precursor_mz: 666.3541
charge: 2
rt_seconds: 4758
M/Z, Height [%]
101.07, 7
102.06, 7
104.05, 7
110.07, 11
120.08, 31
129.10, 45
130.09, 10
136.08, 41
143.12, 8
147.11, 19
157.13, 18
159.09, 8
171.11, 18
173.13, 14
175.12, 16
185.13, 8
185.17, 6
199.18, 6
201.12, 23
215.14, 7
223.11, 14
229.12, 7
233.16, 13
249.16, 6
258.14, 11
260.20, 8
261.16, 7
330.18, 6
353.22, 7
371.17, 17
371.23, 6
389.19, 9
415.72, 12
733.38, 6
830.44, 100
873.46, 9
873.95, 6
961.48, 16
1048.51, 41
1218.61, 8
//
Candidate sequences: {"IGISMPTQSLER": "very high"}
Theoretical neutral mass: 1330.6915 Da
Precursor mass error: +1.6 ppm
Bonds covered: 7 of 11
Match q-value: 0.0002
Measured neutral mass: 1330.694 Da
Residues whose order the peaks leave open: T7-E11
Fragment assignments: y1 at 175.12, y6 at 733.38, y7 at 830.44, y7++ at 415.72, y8 at 961.48, y9 at 1048.51, y11 at 1218.61, b2 at 171.11, b4 at 371.23, b4-H2O at 353.22, a2 at 143.12, int(GIS) at 258.14, int(GISM) at 389.19, imm. Q at 101.07, imm. E at 102.06, imm. M at 104.05

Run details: Proteins were cut into peptides with trypsin.